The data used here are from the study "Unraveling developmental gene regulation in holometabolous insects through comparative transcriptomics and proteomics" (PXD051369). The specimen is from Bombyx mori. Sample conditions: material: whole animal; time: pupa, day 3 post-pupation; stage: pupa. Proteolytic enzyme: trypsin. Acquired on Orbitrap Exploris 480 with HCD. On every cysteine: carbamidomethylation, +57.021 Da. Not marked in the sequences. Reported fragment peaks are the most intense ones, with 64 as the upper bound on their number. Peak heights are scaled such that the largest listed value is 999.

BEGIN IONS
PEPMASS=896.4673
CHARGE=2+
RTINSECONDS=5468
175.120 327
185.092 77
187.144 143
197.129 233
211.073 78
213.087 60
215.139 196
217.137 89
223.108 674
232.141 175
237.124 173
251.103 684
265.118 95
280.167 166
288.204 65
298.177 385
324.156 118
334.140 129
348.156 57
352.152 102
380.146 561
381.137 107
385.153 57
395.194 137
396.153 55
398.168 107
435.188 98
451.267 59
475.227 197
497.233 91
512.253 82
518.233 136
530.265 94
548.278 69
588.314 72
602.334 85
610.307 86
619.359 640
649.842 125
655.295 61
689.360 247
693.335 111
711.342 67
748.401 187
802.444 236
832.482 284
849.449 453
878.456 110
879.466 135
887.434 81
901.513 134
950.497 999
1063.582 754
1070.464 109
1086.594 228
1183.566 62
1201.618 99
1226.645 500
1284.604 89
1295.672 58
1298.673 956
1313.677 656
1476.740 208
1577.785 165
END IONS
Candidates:
- ITTYSYLTTEPAYLR [confident]
Molecular formula: C83H126N18O26; Calculated monoisotopic mass: 1790.9091 Da; Error: +6.1 ppm; Matched intensity: 58%; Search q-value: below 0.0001; Observed mass: 1790.920 Da; Residues the ladder does not order: I1-T2, P11-A12
Ions assigned: 175.12 y1; 187.14 a2; 197.13 b2-H2O; 215.14 b2; 223.11 int YS-CO; 237.12 int TY-CO; 251.10 int YS; 265.12 int TY; 288.20 y2; 298.18 b3-H2O; 334.14 int TYS-H2O; 352.15 int TYS; 451.27 y3; 548.28 b5-H2O; 602.33 y5-NH3; 619.36 y5; 711.34 b6-H2O; 748.40 y6; 849.45 y7; 950.50 y8; 1063.58 y9; 1226.65 y10; 1295.67 y11-H2O; 1313.68 y11; 1476.74 y12; 1577.79 y13